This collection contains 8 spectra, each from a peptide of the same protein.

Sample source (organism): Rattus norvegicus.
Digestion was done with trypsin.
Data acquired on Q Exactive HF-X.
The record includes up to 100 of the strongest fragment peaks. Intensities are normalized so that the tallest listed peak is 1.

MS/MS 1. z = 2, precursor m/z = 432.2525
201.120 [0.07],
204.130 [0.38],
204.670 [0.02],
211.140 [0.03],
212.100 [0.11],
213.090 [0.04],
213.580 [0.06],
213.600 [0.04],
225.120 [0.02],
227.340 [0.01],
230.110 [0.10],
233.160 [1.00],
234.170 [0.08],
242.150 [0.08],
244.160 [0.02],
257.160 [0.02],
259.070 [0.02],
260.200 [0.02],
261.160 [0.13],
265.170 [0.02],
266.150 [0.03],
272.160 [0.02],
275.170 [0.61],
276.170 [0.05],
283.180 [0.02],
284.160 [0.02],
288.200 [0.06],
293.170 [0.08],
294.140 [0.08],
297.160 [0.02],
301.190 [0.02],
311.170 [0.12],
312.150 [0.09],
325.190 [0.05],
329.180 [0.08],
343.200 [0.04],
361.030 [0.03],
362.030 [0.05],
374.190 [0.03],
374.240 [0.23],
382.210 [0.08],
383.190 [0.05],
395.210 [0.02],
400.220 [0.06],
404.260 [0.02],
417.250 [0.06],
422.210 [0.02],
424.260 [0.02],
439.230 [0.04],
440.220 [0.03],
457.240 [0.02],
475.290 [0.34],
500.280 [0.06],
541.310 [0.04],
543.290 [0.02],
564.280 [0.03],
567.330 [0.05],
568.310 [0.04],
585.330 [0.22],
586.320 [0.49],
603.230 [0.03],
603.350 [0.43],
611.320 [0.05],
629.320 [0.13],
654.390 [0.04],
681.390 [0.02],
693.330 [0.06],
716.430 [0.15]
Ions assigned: 275.170 (y3), 374.240 (y4), 475.290 (y5), 603.350 (y6), 716.430 (y7), 261.160 (b2), 257.160 (y3-H2O), 585.330 (y6-H2O), 586.320 (y6-NH3), 293.170 (y6-H2O 2+), 242.150 (int LQ), 272.160 (int TVA), 311.170 (int QTV-H2O), 325.190 (int LQT-H2O), 329.180 (int QTV), 343.200 (int LQT), 400.220 (int QTVA)
Likeliest peptide: FLQTVAGK, probability 99%

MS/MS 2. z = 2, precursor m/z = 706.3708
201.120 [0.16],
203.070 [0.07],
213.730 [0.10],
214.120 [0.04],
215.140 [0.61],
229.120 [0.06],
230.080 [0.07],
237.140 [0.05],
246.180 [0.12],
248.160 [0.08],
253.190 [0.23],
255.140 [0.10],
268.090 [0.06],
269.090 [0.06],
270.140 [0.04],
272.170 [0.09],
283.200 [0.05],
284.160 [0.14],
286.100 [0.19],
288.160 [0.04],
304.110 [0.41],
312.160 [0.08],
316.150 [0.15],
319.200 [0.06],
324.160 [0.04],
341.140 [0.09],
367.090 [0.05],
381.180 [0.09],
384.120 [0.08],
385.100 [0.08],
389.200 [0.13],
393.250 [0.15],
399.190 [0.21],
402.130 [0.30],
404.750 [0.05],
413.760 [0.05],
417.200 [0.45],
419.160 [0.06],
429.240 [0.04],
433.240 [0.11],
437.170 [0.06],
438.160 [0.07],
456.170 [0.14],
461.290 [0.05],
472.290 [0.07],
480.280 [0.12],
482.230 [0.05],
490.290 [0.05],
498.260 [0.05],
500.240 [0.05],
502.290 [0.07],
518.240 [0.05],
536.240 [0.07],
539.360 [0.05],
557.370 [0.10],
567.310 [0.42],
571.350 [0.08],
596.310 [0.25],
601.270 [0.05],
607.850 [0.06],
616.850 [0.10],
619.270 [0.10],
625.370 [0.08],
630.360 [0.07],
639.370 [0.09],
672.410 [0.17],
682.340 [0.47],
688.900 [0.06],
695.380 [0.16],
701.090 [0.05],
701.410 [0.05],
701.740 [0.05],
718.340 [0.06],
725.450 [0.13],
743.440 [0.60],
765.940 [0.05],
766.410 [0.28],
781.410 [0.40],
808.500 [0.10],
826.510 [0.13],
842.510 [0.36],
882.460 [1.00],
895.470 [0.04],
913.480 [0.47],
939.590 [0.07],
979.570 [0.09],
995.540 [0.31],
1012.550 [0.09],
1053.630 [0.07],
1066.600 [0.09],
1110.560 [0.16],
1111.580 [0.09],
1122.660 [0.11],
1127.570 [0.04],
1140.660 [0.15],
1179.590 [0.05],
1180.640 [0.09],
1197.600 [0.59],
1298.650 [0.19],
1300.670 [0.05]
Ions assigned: 246.180 (y2), 393.250 (y3), 480.280 (y4), 567.310 (y5), 682.340 (y6), 781.410 (y7), 882.460 (y8), 995.540 (y9), 1110.560 (y10), 1197.600 (y11), 1298.650 (y12), 215.140 (b2), 417.200 (b4), 1179.590 (y11-H2O), 284.160 (b3-H2O), 399.190 (b4-H2O), 389.200 (a4), 316.150 (int SDI), 437.170 (int DSSF)
Likeliest peptide: ITSDITVDSSFVK, probability 99%

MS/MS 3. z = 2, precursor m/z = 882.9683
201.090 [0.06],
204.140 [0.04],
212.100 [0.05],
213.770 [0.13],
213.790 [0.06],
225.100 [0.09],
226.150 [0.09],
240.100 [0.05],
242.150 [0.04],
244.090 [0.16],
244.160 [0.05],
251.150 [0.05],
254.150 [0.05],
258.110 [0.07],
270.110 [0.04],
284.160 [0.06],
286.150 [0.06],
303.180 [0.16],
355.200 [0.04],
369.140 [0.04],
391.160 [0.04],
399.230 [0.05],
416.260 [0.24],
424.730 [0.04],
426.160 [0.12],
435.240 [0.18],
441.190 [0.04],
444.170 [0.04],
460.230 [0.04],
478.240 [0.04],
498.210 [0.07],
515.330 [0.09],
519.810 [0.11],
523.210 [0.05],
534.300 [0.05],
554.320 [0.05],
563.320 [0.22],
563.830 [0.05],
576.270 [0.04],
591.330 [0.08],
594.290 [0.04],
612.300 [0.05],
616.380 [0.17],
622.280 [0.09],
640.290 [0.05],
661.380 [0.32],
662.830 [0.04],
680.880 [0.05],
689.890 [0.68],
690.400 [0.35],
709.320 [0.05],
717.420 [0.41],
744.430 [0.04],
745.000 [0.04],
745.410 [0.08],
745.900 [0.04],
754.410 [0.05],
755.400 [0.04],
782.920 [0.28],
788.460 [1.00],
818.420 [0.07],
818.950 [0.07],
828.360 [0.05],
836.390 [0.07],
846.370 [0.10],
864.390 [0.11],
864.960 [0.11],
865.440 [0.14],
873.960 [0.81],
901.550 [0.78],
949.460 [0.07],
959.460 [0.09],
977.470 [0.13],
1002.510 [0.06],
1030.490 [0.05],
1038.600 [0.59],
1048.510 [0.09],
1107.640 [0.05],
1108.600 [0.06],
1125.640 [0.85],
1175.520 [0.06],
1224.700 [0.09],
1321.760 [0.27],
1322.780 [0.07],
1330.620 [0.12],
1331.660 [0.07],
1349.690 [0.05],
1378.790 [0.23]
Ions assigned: 303.180 (y2), 416.260 (y3), 515.330 (y4), 616.380 (y5), 717.420 (y6), 788.460 (y7), 901.550 (y8), 1038.600 (y9), 519.810 (y9 2+), 1125.640 (y10), 563.320 (y10 2+), 1224.700 (y11), 1321.760 (y12), 661.380 (y12 2+), 1378.790 (y13), 689.890 (y13 2+), 754.410 (y14 2+), 782.920 (y15 2+), 201.090 (b2), 258.110 (b3), 444.170 (b5), 640.290 (b7), 864.390 (b9), 977.470 (b10), 1048.510 (b11), 1349.690 (b14), 286.150 (y2-NH3), 399.230 (y3-NH3), 1107.640 (y10-H2O), 1108.600 (y10-NH3), 554.320 (y10-H2O 2+), 680.880 (y13-H2O 2+), 745.410 (y14-H2O 2+), 745.900 (y14-NH3 2+), 240.100 (b3-H2O), 369.140 (b4-H2O), 426.160 (b5-H2O), 523.210 (b6-H2O), 622.280 (b7-H2O), 709.320 (b8-H2O), 846.370 (b9-H2O), 959.460 (b10-H2O), 1030.490 (b11-H2O), 1331.660 (b14-H2O), 612.300 (a7), 836.390 (a9), 873.960 (precursor-H2O 2+), 225.100 (int SH), 242.150 (int LQ), 251.150 (int HL), 254.150 (int GPV), 284.160 (int PVS), 534.300 (int PVSHL)
Likeliest peptide: EAGEGPVSHLATTVLQR, probability 99%

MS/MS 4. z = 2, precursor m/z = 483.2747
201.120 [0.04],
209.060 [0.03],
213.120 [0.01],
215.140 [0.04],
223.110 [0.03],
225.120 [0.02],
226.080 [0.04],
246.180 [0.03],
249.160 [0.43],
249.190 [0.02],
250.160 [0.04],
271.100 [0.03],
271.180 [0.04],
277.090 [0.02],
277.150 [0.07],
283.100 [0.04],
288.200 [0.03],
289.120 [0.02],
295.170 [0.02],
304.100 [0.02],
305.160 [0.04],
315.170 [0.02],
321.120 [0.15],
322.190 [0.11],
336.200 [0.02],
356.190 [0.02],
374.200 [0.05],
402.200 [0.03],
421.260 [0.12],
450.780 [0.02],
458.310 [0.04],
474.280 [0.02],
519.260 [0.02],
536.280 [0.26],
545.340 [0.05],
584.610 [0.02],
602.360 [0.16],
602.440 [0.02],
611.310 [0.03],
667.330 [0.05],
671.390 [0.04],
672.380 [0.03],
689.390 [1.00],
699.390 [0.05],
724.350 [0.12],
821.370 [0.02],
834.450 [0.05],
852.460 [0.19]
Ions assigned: 288.200 (y2), 458.310 (y4), 545.340 (y5), 602.360 (y6), 689.390 (y7), 852.460 (y8), 277.150 (b2), 271.180 (y2-NH3), 671.390 (y7-H2O), 672.380 (y7-NH3), 336.200 (y7-H2O 2+), 834.450 (y8-H2O), 249.160 (a2)
Likeliest peptide: LYSGSGILR, probability 99%

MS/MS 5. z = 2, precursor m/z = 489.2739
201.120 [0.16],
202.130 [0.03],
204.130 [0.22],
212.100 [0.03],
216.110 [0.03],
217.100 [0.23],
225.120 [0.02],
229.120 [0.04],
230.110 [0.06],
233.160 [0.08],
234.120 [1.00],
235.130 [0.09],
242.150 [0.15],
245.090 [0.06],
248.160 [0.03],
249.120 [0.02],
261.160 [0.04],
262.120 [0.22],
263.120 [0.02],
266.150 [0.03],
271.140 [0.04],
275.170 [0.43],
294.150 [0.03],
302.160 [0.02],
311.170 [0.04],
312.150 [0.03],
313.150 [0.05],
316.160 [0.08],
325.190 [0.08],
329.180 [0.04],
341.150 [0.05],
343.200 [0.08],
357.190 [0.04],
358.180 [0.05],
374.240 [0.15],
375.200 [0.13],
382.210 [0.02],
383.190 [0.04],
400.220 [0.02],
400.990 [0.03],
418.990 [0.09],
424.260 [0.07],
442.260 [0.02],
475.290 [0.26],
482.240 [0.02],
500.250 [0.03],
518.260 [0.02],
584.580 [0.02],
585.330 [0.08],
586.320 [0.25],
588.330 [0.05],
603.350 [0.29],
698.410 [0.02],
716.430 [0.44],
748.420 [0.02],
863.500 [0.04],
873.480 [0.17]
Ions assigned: 275.170 (y3), 374.240 (y4), 475.290 (y5), 603.350 (y6), 716.430 (y7), 863.500 (y8), 262.120 (b2), 375.200 (b3), 585.330 (y6-H2O), 586.320 (y6-NH3), 698.410 (y7-H2O), 245.090 (b2-NH3), 357.190 (b3-H2O), 358.180 (b3-NH3), 234.120 (a2), 242.150 (int LQ), 261.160 (int FL), 311.170 (int QTV-H2O), 325.190 (int LQT-H2O), 329.180 (int QTV), 343.200 (int LQT), 400.220 (int QTVA)
Likeliest peptide: NFLQTVAGK, probability 99%

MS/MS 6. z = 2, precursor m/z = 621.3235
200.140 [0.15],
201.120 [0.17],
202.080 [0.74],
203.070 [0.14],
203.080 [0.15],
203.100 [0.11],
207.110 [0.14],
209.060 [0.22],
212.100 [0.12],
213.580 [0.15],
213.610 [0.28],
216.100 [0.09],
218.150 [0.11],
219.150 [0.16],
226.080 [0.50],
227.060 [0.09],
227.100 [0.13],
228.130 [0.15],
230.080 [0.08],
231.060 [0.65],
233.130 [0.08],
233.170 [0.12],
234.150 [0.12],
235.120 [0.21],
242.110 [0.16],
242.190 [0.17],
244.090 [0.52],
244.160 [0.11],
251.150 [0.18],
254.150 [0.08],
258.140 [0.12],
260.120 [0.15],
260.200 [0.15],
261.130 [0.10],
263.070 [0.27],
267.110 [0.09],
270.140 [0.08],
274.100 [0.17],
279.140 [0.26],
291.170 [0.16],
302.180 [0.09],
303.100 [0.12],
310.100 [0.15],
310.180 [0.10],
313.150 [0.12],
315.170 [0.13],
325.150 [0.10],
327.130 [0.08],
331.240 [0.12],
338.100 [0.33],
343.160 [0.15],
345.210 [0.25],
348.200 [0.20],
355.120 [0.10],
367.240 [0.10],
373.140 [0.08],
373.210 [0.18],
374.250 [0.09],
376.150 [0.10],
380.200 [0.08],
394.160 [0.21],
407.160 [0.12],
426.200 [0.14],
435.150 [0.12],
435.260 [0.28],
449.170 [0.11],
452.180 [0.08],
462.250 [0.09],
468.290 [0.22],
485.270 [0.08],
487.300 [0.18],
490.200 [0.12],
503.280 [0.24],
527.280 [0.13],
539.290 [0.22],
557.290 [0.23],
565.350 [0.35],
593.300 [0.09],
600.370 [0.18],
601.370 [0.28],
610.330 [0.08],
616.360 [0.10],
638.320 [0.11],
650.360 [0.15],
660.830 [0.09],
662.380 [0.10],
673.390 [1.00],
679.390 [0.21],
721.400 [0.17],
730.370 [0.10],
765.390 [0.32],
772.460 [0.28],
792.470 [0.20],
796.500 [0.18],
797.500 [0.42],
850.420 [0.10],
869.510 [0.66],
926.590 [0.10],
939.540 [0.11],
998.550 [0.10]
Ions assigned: 260.200 (y2), 503.280 (y4), 616.360 (y5), 673.390 (y6), 772.460 (y7), 869.510 (y8), 435.260 (y8 2+), 998.550 (y9), 244.090 (b2), 373.140 (b3), 485.270 (y4-H2O), 226.080 (b2-H2O), 355.120 (b3-H2O), 452.180 (b4-H2O), 216.100 (a2), 254.150 (int PVG)
Likeliest peptide: ENEPVGIENLK, probability 99%

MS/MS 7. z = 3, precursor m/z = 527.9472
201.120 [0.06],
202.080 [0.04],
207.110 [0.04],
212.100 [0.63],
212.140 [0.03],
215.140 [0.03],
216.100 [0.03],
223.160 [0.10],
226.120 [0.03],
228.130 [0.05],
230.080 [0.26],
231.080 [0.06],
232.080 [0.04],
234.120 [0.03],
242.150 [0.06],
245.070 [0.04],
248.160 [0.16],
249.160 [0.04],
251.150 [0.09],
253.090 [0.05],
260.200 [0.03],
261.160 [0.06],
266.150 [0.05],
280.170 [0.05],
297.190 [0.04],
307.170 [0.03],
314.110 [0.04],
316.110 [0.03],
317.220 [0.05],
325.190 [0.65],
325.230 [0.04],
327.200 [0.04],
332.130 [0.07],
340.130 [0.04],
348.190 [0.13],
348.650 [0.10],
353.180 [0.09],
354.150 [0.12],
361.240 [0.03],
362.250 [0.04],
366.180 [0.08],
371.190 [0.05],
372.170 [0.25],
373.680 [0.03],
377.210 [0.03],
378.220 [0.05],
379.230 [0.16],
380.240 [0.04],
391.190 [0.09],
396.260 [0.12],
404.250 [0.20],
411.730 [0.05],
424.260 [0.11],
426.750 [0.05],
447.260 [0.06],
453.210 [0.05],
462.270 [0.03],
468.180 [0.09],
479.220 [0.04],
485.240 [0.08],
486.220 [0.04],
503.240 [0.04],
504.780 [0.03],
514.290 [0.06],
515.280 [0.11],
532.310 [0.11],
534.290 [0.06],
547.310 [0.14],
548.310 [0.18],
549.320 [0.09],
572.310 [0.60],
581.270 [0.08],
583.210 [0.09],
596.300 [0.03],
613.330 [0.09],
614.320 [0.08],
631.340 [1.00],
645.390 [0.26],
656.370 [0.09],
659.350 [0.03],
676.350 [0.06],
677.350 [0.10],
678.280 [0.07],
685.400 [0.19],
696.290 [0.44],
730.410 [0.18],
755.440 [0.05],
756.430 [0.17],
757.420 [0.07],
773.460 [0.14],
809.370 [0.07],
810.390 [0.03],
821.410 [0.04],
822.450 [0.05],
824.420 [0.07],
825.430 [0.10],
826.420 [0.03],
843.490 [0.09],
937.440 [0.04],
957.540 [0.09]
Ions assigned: 260.200 (y2), 317.220 (y3), 404.250 (y4), 532.310 (y5), 645.390 (y6), 773.460 (y7), 677.350 (y12 2+), 366.180 (b3), 453.210 (b4), 581.270 (b5), 696.290 (b6), 348.650 (b6 2+), 809.370 (b7), 937.440 (b8), 514.290 (y5-H2O), 515.280 (y5-NH3), 755.440 (y7-H2O), 756.430 (y7-NH3), 378.220 (y7-H2O 2+), 678.280 (b6-H2O), 201.120 (a2), 485.240 (int QDIQ)
Likeliest peptide: IDHSQDIQLQSGLK, probability 99%

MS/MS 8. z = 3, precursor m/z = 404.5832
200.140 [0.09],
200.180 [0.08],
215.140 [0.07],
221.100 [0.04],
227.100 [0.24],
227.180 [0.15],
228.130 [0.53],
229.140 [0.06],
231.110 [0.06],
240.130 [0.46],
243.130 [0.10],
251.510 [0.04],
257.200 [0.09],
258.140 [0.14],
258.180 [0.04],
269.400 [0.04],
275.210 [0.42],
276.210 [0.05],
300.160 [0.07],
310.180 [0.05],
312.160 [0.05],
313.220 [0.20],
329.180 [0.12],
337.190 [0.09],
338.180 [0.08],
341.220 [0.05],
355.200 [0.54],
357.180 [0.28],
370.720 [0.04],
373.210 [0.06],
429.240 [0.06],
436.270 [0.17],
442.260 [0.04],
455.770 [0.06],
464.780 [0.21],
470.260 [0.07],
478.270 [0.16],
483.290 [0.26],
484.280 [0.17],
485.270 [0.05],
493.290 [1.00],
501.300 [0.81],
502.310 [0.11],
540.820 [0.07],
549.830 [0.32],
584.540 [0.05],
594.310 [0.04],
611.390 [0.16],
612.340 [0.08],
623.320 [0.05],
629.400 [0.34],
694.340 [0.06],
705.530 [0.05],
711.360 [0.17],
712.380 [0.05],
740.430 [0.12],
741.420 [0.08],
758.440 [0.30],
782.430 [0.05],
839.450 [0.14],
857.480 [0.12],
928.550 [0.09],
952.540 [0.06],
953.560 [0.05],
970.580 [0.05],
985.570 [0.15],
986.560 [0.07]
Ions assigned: 275.210 (y2), 501.300 (y4), 629.400 (y5), 758.440 (y6), 436.270 (y7 2+), 928.550 (y8), 464.780 (y8 2+), 985.570 (y9), 493.290 (y9 2+), 549.830 (y10 2+), 341.220 (b4), 257.200 (y2-H2O), 258.180 (y2-NH3), 483.290 (y4-H2O), 484.280 (y4-NH3), 611.390 (y5-H2O), 740.430 (y6-H2O), 741.420 (y6-NH3), 370.720 (y6-H2O 2+), 455.770 (y8-H2O 2+), 540.820 (y10-H2O 2+), 337.190 (int EKP-H2O), 355.200 (int EKP), 357.180 (int GGLE)
Likeliest peptide: ILGGLEKPEKK, probability 99%

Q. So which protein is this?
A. Microsomal triglyceride transfer protein large subunit (Mttp, D4A1W8).

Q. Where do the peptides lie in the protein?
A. ENEPVGIENLK (139-149), NFLQTVAGK (241-249), FLQTVAGK (242-249), ILGGLEKPEKK (457-467), EAGEGPVSHLATTVLQR (494-510), LYSGSGILR (636-644), IDHSQDIQLQSGLK (735-748), ITSDITVDSSFVK (786-798).

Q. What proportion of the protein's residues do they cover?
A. They cover 84 of 896 residues (9%).